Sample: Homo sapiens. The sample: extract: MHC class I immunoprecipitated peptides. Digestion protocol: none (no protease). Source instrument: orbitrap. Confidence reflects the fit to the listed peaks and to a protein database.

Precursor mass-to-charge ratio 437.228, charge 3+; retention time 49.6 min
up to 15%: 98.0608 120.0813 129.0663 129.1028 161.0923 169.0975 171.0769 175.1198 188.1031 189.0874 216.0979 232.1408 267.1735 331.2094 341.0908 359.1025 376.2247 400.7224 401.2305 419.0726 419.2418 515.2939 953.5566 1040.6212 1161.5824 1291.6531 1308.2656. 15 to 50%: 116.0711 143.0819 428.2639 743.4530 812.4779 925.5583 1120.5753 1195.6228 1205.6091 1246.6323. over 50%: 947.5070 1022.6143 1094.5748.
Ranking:
- NTFFRESPVGR, 0.99
Mods: none
Intensity explained: 37%
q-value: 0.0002
Source protein: Periphilin-1 (PPHLN1, Q8NEY8)
Residues: 127-137
Taxon: Homo sapiens
Precursor neutral mass: 1308.662 Da
Order not fixed by the main ion series: R5-E6
Identified fragments: 175.1198 [y1], 232.1408 [y2], 331.2094 [y3], 428.2639 [y4], 515.2939 [y5], 400.7224 [y7^2], 947.5070 [y8], 1094.5748 [y9], 1195.6228 [y10], 216.0979 [b2], 188.1031 [a2], 120.0813 [Imm-F]